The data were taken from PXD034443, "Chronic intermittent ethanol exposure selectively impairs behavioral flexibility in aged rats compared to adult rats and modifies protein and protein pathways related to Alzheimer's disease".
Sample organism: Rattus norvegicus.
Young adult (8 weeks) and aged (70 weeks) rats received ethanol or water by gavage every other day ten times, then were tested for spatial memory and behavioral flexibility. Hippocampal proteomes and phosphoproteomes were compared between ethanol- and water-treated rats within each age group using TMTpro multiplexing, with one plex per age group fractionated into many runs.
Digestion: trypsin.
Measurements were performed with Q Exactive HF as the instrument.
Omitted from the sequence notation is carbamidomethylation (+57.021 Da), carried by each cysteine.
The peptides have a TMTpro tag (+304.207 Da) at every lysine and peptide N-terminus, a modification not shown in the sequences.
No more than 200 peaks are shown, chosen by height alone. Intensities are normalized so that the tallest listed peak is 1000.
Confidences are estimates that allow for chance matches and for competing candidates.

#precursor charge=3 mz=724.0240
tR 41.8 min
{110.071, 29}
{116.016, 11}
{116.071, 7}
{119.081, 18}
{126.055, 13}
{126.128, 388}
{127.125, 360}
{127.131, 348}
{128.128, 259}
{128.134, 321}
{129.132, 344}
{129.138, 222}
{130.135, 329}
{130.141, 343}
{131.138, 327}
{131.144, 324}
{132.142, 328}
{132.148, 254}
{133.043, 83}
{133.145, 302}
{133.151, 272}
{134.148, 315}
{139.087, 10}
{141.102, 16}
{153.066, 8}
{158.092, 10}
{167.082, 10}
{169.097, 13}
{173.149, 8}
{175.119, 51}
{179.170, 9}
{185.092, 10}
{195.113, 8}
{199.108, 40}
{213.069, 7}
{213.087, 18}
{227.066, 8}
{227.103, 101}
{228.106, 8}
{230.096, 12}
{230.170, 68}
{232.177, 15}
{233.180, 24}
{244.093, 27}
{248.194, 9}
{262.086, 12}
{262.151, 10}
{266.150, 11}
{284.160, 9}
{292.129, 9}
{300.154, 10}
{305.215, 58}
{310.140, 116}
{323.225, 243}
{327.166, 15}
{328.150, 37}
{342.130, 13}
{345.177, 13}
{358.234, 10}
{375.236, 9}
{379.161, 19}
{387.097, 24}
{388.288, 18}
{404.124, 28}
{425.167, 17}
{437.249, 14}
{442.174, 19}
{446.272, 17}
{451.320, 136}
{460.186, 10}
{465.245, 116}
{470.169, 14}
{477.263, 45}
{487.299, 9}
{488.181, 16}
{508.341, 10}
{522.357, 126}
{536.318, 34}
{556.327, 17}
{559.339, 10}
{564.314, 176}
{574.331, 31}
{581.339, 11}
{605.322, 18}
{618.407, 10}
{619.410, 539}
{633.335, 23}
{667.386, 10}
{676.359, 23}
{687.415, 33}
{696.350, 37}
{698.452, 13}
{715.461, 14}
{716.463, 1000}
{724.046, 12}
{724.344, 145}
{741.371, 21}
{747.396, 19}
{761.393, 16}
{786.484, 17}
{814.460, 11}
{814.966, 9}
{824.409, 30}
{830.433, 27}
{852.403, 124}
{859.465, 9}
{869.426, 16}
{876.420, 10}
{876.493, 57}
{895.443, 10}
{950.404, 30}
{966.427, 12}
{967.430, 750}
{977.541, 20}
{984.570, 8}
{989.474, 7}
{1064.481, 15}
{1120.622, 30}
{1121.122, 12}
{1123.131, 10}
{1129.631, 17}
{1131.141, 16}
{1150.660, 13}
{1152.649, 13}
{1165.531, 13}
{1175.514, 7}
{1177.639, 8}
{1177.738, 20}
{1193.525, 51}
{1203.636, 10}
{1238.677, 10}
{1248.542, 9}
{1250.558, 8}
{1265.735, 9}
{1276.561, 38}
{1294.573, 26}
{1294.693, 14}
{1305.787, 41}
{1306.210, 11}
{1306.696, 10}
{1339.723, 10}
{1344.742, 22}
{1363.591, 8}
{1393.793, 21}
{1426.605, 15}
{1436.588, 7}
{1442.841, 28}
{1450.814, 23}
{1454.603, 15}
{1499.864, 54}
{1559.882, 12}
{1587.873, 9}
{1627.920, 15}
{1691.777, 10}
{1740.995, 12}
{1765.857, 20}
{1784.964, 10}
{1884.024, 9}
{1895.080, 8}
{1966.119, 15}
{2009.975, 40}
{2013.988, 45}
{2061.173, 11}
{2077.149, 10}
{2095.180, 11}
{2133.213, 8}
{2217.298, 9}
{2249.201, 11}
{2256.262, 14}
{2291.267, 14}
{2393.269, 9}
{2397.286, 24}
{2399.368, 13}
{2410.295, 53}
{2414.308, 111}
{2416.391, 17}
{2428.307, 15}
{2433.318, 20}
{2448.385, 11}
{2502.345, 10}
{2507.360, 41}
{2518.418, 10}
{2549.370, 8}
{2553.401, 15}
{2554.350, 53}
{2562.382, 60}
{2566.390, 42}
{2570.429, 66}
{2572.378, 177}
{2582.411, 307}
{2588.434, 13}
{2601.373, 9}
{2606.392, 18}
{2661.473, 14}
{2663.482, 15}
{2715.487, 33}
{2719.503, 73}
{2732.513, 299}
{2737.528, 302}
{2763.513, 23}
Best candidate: CVCQDPETCPPAK
Assignment confidence: almost certain
Elemental formula: C78[13C]14H150N20[15N]4O29S3
Calculated monoisotopic mass: 2169.0514 Da
Precursor mass error: -0.6 ppm
Intensity explained: 70%
Cleavages seen: 11 of 12
Peptide ends: one end was not made by the enzyme
Order not fixed by the main ion series: C3-Q4
Identified fragments: 126.128 = tag reporter, 127.125 = tag reporter, 127.131 = tag reporter, 128.128 = tag reporter, 128.134 = tag reporter, 129.132 = tag reporter, 129.138 = tag reporter, 130.135 = tag reporter, 130.141 = tag reporter, 131.138 = tag reporter, 131.144 = tag reporter, 132.142 = tag reporter, 132.148 = tag reporter, 133.043 = Imm-C(cam), 133.145 = tag reporter, 133.151 = tag reporter, 134.148 = tag reporter, 141.102 = int. PA-CO, 169.097 = int. PA, 185.092 = int. DP-CO, 195.113 = int. PP, 199.108 = int. PE-CO, 213.087 = int. DP, 227.103 = int. PE, 228.106 = int. PE isotope, 244.093 = int. QD, 262.086 = int. TC, 266.150 = int. PPA, 305.215 = whole tag, 310.140 = int. PET-H2O, 328.150 = int. PET, 342.130 = int. DPE, 404.124 = int. CQD, 437.249 = a1, 451.320 = y1, 465.245 = b1, 488.181 = int. PETC, 522.357 = y2, 536.318 = a2, 564.314 = b2, 619.410 = y3, 696.350 = a3, 698.452 = y4-H2O, 716.463 = y4, 824.409 = a4, 852.403 = b4, 859.465 = y5-NH3, 876.493 = y5, 950.404 = b5-NH3, 967.430 = b5, 977.541 = y6, 1064.481 = b6, 1165.531 = a7, 1175.514 = b7-H2O, 1193.525 = b7, 1203.636 = y8, 1276.561 = b8-H2O, 1294.573 = b8, 1426.605 = a9, 1436.588 = b9-H2O, 1454.603 = b9